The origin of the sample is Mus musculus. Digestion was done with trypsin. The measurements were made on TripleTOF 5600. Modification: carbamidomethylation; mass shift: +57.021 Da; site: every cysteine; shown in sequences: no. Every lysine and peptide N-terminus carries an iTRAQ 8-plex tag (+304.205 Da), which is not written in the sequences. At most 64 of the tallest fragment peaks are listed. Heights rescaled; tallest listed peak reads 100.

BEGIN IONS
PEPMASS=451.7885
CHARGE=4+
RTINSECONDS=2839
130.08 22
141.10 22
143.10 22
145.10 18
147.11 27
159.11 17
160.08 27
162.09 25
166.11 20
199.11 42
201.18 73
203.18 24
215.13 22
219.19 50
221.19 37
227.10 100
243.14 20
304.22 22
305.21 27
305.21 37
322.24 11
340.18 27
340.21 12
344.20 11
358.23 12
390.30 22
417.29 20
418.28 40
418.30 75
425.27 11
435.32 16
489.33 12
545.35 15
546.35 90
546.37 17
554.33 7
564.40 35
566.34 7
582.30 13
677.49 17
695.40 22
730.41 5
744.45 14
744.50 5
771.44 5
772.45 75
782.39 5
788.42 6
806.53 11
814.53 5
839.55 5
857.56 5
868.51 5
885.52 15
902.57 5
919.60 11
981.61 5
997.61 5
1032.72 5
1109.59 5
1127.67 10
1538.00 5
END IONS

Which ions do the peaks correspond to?
564.40  y2 +IK
677.49  y3 +L
806.53  y4 +E
919.60  y5 +L
1032.72  y6 +I
418.30  b1 +I
546.35  b2 +Q
772.45  b4 +PE
885.52  b5 +I
1127.67  b7 +LE
902.57  y5-NH3
868.51  b5-NH3
981.61  b6-NH3
390.30  a1
340.18  int(PEI)
305.21  cleaved tag

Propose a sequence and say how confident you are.
IQPEILELIK
ID confidence: 0.99
Lower-ranked matches: none in contention

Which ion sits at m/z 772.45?
The ion b4 gives the peak at m/z 772.45; it corresponds to the first 4 residues (IQPE), charge 1+.